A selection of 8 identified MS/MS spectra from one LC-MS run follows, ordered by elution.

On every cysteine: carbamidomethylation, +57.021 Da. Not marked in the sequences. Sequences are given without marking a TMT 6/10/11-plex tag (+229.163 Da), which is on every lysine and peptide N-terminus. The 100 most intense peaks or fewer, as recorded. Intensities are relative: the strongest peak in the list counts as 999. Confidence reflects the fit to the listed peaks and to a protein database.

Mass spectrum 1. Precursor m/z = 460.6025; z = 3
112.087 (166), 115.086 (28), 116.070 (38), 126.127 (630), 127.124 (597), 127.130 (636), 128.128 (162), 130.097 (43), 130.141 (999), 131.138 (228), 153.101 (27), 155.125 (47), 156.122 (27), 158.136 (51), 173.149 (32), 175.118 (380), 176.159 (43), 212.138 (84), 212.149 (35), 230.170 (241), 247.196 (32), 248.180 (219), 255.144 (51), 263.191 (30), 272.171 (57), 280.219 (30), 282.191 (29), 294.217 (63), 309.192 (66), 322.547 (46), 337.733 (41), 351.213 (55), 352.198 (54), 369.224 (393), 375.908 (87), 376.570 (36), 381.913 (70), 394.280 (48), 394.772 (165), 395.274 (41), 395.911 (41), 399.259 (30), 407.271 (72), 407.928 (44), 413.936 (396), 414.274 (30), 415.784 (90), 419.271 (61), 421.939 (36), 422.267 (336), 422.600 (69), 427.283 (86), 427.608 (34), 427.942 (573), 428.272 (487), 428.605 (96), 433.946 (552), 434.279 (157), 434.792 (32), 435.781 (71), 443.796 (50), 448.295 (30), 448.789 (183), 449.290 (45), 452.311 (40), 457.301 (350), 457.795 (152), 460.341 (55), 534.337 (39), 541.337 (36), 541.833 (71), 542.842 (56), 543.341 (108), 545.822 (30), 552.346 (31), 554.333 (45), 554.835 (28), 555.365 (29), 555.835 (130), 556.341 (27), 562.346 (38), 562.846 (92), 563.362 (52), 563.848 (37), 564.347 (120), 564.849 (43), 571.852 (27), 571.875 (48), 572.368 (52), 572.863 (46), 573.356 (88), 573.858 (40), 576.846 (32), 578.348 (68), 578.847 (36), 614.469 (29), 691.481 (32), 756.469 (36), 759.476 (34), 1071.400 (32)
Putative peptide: KSRT[+79.9663]PPR (confident)
Intensity explained: 49%; Observed mass: 1378.786 Da
Fragment assignments: 130.141 = reporter | 127.130 = reporter | 126.127 = reporter | 127.124 = reporter | 427.942 = precursor-H3PO4^3 | 369.224 = y3 | 175.118 = y1 | 457.301 = b4-H3PO4^2 | 230.170 = cleaved tag | 131.138 = reporter | 112.087 = immonium R-NH3 | 128.128 = reporter | 415.784 = b3^2 | 407.271 = b3-NH3^2 | 294.217 = b1^2 | 272.171 = y2 | 351.213 = y3-H2O | 352.198 = y3-NH3 | 255.144 = y2-NH3 | 337.733 = b2^2

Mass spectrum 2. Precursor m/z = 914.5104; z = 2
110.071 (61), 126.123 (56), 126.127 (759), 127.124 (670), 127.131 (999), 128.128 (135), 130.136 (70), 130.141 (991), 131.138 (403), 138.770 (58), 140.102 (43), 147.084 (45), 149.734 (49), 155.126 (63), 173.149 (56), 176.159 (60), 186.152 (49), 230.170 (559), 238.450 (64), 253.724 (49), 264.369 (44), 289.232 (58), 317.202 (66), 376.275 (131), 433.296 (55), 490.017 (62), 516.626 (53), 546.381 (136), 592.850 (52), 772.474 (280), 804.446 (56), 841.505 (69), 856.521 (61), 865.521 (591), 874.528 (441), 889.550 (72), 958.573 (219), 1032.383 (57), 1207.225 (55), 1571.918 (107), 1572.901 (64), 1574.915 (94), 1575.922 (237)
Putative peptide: SSQKS[+79.9663]PELGK (confident)
Intensity explained: 75%; Protein: Zinc finger protein 629 (ZNF629, Q9UEG4); Residues: 741-750; Taxon: Homo sapiens; Observed mass: 1827.006 Da
Fragment assignments: 127.131 = reporter | 130.141 = reporter | 126.127 = reporter | 127.124 = reporter | 865.521 = precursor-H3PO4^2 | 230.170 = cleaved tag | 131.138 = reporter | 772.474 = y5 | 958.573 = b5-H3PO4 | 546.381 = y3 | 128.128 = reporter | 376.275 = y1 | 889.550 = b4 | 130.136 = reporter | 317.202 = b1 | 126.123 = reporter | 433.296 = y2

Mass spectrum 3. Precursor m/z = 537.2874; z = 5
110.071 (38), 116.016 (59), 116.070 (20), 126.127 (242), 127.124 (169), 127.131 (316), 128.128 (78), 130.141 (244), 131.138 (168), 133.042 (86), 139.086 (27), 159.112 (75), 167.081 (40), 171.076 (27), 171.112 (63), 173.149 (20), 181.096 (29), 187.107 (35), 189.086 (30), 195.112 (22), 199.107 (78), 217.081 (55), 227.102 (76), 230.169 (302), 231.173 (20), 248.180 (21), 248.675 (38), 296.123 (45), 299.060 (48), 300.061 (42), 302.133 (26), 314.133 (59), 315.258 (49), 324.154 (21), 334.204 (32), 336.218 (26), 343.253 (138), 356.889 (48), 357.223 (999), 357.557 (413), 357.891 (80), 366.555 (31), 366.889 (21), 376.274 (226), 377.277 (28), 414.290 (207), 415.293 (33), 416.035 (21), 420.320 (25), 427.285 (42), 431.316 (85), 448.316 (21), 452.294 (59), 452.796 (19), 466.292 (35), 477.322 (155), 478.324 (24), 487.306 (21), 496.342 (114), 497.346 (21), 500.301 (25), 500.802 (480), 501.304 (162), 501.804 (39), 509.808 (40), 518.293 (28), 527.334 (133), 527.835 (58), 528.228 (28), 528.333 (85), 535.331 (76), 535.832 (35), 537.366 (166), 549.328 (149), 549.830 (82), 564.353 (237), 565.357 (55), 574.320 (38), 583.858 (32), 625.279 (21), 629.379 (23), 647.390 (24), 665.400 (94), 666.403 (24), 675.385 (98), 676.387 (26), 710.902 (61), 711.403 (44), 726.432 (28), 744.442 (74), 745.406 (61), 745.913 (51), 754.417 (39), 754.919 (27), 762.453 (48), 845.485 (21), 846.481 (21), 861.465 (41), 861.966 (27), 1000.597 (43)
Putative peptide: IACKS[+79.9663]PPPESVDTPTSTK (confident)
Intensity explained: 54%; Protein: Proliferation marker protein Ki-67 (MKI67, P46013); Residues: 1127-1144; Taxon: Homo sapiens; Observed mass: 2681.401 Da
Fragment assignments: 500.802 = b5-H3PO4^2 | 127.131 = reporter | 230.169 = cleaved tag | 130.141 = reporter | 126.127 = reporter | 564.353 = y3 | 376.274 = y1 | 414.290 = b2 | 127.124 = reporter | 131.138 = reporter | 501.304 = b5-H3PO4^2+i | 477.322 = y2 | 549.328 = b6-H3PO4^2 | 343.253 = b1 | 665.400 = y4 | 133.042 = immonium C(cam) | 549.830 = b6-H3PO4^2+i | 128.128 = reporter | 744.442 = y5-H2O | 710.902 = b9-H3PO4^2 | 314.133 = internal PES | 565.357 = y3+i | 315.258 = a1 | 762.453 = y5 | 296.123 = internal PES-H2O | 711.403 = b9-H3PO4^2+i | 1000.597 = b5-H3PO4 | 861.465 = b12-H3PO4^2 | 501.804 = b5-H3PO4^2+2i | 754.417 = b10-H3PO4^2 | 574.320 = b3 | 466.292 = b4^2 | 415.293 = b2+i | 377.277 = y1+i | 528.228 = internal PESVD | 754.919 = b10-H3PO4^2+i | 861.966 = b12-H3PO4^2+i | 302.133 = internal SVD | 647.390 = y4-H2O | 478.324 = y2+i | 666.403 = y4+i | 845.485 = y6-H2O | 625.279 = internal PPESVD | 324.154 = internal PPE | 846.481 = y6-H2O+i | 231.173 = cleaved tag+i

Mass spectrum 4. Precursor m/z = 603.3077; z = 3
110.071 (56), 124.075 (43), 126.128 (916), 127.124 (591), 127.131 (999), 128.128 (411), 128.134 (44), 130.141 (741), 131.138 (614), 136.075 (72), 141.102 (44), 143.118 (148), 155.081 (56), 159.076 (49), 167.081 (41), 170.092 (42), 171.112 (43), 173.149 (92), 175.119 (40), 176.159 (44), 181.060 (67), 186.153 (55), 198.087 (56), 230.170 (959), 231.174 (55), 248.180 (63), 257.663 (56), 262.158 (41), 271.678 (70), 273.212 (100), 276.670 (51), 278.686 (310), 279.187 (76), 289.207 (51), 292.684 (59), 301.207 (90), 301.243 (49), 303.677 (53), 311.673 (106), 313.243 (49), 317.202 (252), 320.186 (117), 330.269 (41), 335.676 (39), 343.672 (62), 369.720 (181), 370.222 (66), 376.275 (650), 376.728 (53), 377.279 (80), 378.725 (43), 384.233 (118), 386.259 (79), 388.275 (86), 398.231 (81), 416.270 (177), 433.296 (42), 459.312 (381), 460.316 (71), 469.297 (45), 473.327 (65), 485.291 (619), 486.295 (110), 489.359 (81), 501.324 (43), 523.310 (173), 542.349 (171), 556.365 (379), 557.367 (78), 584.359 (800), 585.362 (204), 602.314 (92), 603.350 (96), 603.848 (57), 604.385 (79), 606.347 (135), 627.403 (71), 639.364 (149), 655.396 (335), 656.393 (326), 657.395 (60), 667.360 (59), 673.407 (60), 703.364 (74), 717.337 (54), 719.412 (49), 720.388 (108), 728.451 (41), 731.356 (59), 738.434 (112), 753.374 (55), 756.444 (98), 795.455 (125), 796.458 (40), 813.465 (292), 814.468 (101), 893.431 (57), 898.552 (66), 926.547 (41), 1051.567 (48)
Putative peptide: SVS[+79.9663]VATGLNM[+15.9949]M[+15.9949]K (confident)
Intensity explained: 65%; Protein: BAR/IMD domain-containing adapter protein 2-like 1 (BAIAP2L1, Q9UHR4); Residues: 329-340; Taxon: Homo sapiens; Observed mass: 1806.901 Da
Fragment assignments: 127.131 = reporter | 230.170 = cleaved tag | 126.128 = reporter | 584.359 = b4-H3PO4 | 130.141 = reporter | 376.275 = y1 | 485.291 = b3-H3PO4 | 131.138 = reporter | 127.124 = reporter | 128.128 = reporter | 459.312 = y2-CH4SO | 655.396 = b5-H3PO4 | 813.465 = b7-H3PO4 | 317.202 = b1 | 585.362 = b4-H3PO4+i | 416.270 = b2 | 523.310 = y2 | 606.347 = y3-CH4SO | 486.295 = b3-H3PO4+i | 720.388 = y4-CH4SO | 814.468 = b7-H3PO4+i | 756.444 = b6-H3PO4 | 388.275 = a2 | 377.279 = y1+i | 460.316 = y2-CH4SO+i | 893.431 = b7-H2O | 231.174 = cleaved tag+i | 753.374 = b5 | 303.677 = y3-CH4SO^2 | 289.207 = a1 | 128.134 = reporter | 926.547 = b8-H3PO4 | 262.158 = y2^2 | 335.676 = y3^2

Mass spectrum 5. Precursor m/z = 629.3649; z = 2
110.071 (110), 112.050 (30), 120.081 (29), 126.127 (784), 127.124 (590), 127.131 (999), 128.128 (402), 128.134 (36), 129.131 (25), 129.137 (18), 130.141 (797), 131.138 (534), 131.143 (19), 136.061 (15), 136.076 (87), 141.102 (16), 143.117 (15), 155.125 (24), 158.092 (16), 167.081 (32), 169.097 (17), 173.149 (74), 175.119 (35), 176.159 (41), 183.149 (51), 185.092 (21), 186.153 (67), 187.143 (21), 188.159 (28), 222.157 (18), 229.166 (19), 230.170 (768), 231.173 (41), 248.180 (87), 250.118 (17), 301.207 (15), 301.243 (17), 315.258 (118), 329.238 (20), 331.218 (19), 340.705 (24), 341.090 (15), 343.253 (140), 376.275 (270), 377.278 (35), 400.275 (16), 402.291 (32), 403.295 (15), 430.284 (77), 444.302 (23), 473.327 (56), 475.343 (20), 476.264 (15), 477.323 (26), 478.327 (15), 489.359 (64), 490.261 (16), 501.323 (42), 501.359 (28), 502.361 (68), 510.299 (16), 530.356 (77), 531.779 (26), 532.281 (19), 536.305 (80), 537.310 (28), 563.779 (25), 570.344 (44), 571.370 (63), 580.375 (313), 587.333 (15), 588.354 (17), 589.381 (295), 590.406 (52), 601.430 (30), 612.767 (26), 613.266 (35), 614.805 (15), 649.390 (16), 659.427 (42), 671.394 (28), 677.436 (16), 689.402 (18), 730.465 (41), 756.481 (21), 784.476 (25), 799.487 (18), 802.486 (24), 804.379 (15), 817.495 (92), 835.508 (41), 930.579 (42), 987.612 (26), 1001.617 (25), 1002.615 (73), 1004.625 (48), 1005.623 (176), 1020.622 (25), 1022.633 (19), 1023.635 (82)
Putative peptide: LSAS[+79.9663]TLK (fairly confident); or LSAST[+79.9663]LK (doubtful)
The site of the modification is ambiguous.
Intensity explained: 71%; Observed mass: 1256.715 Da
Fragment assignments (first sequence): 127.131 = reporter | 130.141 = reporter | 126.127 = reporter | 230.170 = cleaved tag | 127.124 = reporter | 131.138 = reporter | 128.128 = reporter | 580.375 = precursor-H3PO4^2 | 376.275 = y1 | 343.253 = b1 | 315.258 = a1 | 817.495 = y6-H3PO4 | 430.284 = b2 | 489.359 = y2 | 473.327 = a3 | 590.406 = y3 | 570.344 = b4-H3PO4 | 659.427 = y4-H3PO4 | 501.323 = b3 | 231.173 = cleaved tag+i | 730.465 = y5-H3PO4 | 128.134 = reporter | 377.278 = y1+i | 402.291 = a2 | 671.394 = b5-H3PO4 | 129.131 = reporter | 784.476 = b6-H3PO4 | 131.143 = reporter | 129.137 = reporter | 403.295 = a2+i

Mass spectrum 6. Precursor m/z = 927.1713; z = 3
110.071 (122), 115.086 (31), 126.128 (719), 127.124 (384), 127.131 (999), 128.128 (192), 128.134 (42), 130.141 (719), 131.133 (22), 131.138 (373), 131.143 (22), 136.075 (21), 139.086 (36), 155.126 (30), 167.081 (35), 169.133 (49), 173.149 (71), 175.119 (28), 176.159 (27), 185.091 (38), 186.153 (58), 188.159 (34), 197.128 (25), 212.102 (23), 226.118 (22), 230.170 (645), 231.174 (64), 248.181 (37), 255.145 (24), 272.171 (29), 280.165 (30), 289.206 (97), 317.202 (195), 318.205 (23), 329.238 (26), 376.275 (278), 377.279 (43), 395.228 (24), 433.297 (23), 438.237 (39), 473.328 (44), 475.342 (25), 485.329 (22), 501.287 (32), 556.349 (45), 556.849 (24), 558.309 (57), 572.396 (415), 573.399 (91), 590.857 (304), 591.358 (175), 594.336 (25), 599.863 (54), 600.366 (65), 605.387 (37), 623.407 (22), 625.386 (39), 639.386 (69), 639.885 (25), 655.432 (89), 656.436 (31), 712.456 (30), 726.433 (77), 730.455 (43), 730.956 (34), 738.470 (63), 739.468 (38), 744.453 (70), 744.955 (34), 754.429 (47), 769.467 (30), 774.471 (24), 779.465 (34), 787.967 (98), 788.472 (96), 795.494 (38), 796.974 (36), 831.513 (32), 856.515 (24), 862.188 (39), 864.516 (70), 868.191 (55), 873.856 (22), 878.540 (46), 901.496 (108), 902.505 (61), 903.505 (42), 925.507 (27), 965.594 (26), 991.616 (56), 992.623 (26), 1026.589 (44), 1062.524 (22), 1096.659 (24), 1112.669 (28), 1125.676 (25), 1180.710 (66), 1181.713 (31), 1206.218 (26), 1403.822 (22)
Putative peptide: SPSGPVKS[+79.9663]PPLSPVGTT[+79.9663]PVK (fairly confident); or SPSGPVKS[+79.9663]PPLS[+79.9663]PVGTTPVK (doubtful)
The site of the modification is ambiguous.
Intensity explained: 75%; Protein: Ashwin (C2orf49, Q9BVC5); Residues: 182-201; Taxon: Homo sapiens; Observed mass: 2778.492 Da
Fragment assignments (first sequence): 127.131 = reporter | 126.128 = reporter | 130.141 = reporter | 230.170 = cleaved tag | 572.396 = y3 | 127.124 = reporter | 131.138 = reporter | 590.857 = b8-H3PO4^2 | 376.275 = y1 | 317.202 = b1 | 128.128 = reporter | 591.358 = b8-H3PO4^2+i | 787.967 = b12-H3PO4^2 | 289.206 = a1 | 788.472 = b12-H3PO4^2+i | 573.399 = y3+i | 655.432 = y4-H3PO4 | 726.433 = a6 | 744.453 = b11-H3PO4^2 | 639.386 = b9-H3PO4^2 | 1180.710 = b8-H3PO4 | 231.174 = cleaved tag+i | 558.309 = b4 | 754.429 = b6 | 556.349 = b7^2 | 377.279 = y1+i | 128.134 = reporter | 438.237 = internal PSGPV | 795.494 = internal PSGPVK | 744.955 = b11-H3PO4^2+i | 501.287 = b3 | 656.436 = y4-H3PO4+i | 1181.713 = b8-H3PO4+i | 639.885 = b9-H3PO4^2+i | 475.342 = y2 | 395.228 = internal PPLS | 1096.659 = y9-H3PO4 | 556.849 = b7^2+i | 318.205 = b1+i | 131.143 = reporter | 131.133 = reporter

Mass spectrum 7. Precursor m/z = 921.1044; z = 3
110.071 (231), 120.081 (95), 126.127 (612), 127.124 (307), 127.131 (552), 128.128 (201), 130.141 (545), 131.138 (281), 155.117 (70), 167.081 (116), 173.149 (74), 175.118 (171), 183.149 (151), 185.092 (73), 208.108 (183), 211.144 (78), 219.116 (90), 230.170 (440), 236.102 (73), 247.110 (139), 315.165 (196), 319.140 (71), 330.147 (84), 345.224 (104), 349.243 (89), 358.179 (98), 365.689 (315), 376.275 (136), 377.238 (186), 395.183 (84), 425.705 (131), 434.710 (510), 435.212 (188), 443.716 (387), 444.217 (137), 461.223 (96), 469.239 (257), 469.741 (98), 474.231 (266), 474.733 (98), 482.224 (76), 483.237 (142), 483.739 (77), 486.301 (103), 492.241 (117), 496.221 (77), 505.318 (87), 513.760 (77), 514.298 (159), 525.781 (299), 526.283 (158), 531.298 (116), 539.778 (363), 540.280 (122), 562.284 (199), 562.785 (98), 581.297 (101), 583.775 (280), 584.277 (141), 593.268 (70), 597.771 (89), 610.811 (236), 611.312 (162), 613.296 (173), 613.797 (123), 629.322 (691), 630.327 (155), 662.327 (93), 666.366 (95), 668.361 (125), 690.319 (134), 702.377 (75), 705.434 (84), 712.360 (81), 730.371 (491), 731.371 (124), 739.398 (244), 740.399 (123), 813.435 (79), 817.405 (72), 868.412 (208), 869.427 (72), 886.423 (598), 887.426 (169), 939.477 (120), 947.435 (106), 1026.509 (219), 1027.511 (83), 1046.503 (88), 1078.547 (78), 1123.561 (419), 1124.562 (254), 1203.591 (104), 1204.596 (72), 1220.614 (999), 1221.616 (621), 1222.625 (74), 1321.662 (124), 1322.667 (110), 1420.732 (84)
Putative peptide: FHDTSS[+79.9663]PLM[+15.9949]VTPPSAEAHWAVR (confident)
Intensity explained: 71%; Protein: Epidermal growth factor receptor substrate 15-like 1 (EPS15L1, Q9UBC2); Residues: 103-124; Taxon: Homo sapiens; Observed mass: 2760.291 Da
Fragment assignments: 1220.614 = y11 | 629.322 = b3 | 1221.616 = y11+i | 126.127 = reporter | 886.423 = b6-H3PO4 | 127.131 = reporter | 130.141 = reporter | 730.371 = b4 | 230.170 = cleaved tag | 1123.561 = y10 | 443.716 = b6-H3PO4^2 | 365.689 = b4^2 | 127.124 = reporter | 131.138 = reporter | 1124.562 = y10+i | 739.398 = y6 | 610.811 = y11^2 | 110.071 = immonium H | 1026.509 = y9 | 128.128 = reporter | 562.284 = y10^2 | 315.165 = b3^2 | 377.238 = b1 | 175.118 = y1 | 887.426 = b6-H3PO4+i | 611.312 = y11^2+i | 514.298 = b2 | 630.327 = b3+i | 183.149 = internal PL-CO | 247.110 = internal M[+15.9949]V | 444.217 = b6-H3PO4^2+i | 668.361 = y5 | 1321.662 = y12 | 731.371 = b4+i | 740.399 = y6+i | 939.477 = y8 | 492.241 = b7-H3PO4^2 | 167.081 = internal PS-H2O | 531.298 = y4 | 1322.667 = y12+i | 947.435 = b15^2 | 1203.591 = y11-NH3 | 345.224 = y3 | 486.301 = a2 | 562.785 = y10^2+i | 358.179 = internal PLM[+15.9949] | 120.081 = immonium F | 219.116 = internal M[+15.9949]V-CO | 349.243 = a1 | 597.771 = b8^2 | 395.183 = internal AHW | 1420.732 = y13 | 1027.511 = y9+i | 712.360 = b4-H2O | 211.144 = internal PL | 513.760 = y9^2 | 482.224 = internal PPSAE | 702.377 = a4 | 1222.625 = y11+2i | 185.092 = internal PS | 817.405 = b5 | 1204.596 = y11-NH3+i | 593.268 = internal PSAEAH

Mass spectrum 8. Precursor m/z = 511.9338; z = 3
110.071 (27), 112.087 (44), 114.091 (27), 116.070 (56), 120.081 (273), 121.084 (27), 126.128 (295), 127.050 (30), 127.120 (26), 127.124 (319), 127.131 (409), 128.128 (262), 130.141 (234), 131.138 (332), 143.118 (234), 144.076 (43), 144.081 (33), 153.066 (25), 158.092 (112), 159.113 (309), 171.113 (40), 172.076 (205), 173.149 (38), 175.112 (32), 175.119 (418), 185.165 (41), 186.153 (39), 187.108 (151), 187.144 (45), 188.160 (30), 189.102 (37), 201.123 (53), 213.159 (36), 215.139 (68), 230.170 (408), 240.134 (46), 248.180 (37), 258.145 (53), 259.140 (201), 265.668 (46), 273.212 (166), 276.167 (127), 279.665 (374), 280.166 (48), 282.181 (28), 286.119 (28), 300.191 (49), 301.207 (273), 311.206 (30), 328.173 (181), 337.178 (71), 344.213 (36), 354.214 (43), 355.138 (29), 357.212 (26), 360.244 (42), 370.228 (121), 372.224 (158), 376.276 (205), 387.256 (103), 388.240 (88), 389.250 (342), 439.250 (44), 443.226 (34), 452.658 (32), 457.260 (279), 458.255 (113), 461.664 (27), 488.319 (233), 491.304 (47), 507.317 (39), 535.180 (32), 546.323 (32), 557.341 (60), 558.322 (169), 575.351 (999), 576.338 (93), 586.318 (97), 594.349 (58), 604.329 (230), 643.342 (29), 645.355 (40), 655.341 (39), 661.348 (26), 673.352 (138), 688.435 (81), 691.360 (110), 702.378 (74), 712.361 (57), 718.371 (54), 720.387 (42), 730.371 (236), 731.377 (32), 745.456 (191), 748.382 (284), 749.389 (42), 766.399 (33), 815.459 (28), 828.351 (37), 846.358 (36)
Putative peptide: ASS[+79.9663]FSGISVLTR (fairly confident); or AS[+79.9663]SFSGISVLTR (doubtful)
The site of the modification is ambiguous.
Intensity explained: 76%; Protein: R3H domain-containing protein 1 (R3HDM1, Q15032); Residues: 379-390; Taxon: Homo sapiens; Observed mass: 1532.780 Da
Fragment assignments (first sequence): 575.351 = y5 | 175.119 = y1 | 127.131 = reporter | 230.170 = cleaved tag | 279.665 = y5-NH3^2 | 389.250 = y3 | 131.138 = reporter | 127.124 = reporter | 159.113 = internal SV-CO | 126.128 = reporter | 748.382 = b6-H3PO4 | 457.260 = b3-H3PO4 | 301.207 = b1 | 120.081 = immonium F | 128.128 = reporter | 130.141 = reporter | 143.118 = internal GI-CO | 488.319 = y4 | 604.329 = b4-H3PO4 | 259.140 = y2-NH3 | 745.456 = y7 | 558.322 = y5-NH3 | 273.212 = a1 | 372.224 = y3-NH3 | 187.108 = internal SV | 276.167 = y2 | 370.228 = b2-H2O | 158.092 = y1-NH3 | 691.360 = b5-H3PO4 | 388.240 = b2 | 688.435 = y6 | 215.139 = internal LT | 557.341 = y5-H2O | 201.123 = internal IS | 258.145 = internal SGI | 300.191 = internal ISV | 280.166 = y5-NH3^2+i | 240.134 = internal SGI-H2O | 187.144 = internal LT-CO | 112.087 = immonium R-NH3 | 749.389 = b6-H3PO4+i | 360.244 = a2 | 185.165 = internal VL-CO | 171.113 = internal GI | 828.351 = b6-H2O | 846.358 = b6 | 213.159 = internal VL | 282.181 = internal ISV-H2O | 815.459 = y8-NH3 | 121.084 = immonium F+i | 127.120 = reporter | 357.212 = internal GISV

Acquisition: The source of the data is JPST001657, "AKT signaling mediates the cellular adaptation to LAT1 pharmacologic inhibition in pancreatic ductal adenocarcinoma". Origin (species): Homo sapiens. The digesting enzyme was trypsin. The mass spectrometer was Q Exactive.